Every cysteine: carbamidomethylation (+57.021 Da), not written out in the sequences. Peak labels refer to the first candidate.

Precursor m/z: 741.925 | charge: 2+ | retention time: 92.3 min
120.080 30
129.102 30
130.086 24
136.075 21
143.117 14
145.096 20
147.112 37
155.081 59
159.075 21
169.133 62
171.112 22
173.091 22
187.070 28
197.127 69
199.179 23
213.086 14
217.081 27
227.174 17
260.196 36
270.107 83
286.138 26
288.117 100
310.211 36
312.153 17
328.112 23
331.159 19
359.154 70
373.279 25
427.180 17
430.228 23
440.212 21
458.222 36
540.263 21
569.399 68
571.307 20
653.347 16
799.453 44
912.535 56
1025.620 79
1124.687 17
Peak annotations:
* 147.112 = y1+
* 260.196 = y2+
* 373.279 = y3+
* 569.399 = y5+
* 799.453 = y7+
* 912.535 = y8+
* 1025.620 = y9+
* 1124.687 = y10+
* 173.091 = b2+
* 288.117 = b3+
* 359.154 = b4+
* 458.222 = b5+
* 571.307 = b6+
* 129.102 = y1-H2O+
* 130.086 = y1-NH3+
* 155.081 = b2-H2O+
* 270.107 = b3-H2O+
* 440.212 = b5-H2O+
* 145.096 = a2+
* 331.159 = a4+
* 430.228 = a5+
* 143.117 = int AV-CO
* 159.075 = int DA-CO
* 169.133 = int PV-CO
* 171.112 = int AV
* 187.070 = int DA
* 197.127 = int PV
* 199.179 = int LL-CO
* 213.086 = int DP
* 217.081 = int TD
* 227.174 = int LL
* 286.138 = int DAV
* 310.211 = int PVI
* 312.153 = int DPV
* 328.112 = int DDP
* 427.180 = int DDPV
Assignment: ATDAVLLDDPVILK
Estimated confidence: near certain
Molecular formula: C67H115N15O22 | Calculated mass: 1481.8341 Da | Bonds covered: 10 of 13 | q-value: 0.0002 | From protein: Bm6484 (Bm6484, A0A0I9N5J6) | Residues: 222-235 | Taxon: Brugia malayi

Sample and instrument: Derived from Brugia malayi. Sample conditions: material: microfilariae; time: microfilariae; treatment: PNGase F deglycosylation in 18O water; extract: total tryptic peptides (no enrichment). Protease for the digest: trypsin. Acquisition details: instrument Q Exactive, fragmentation HCD.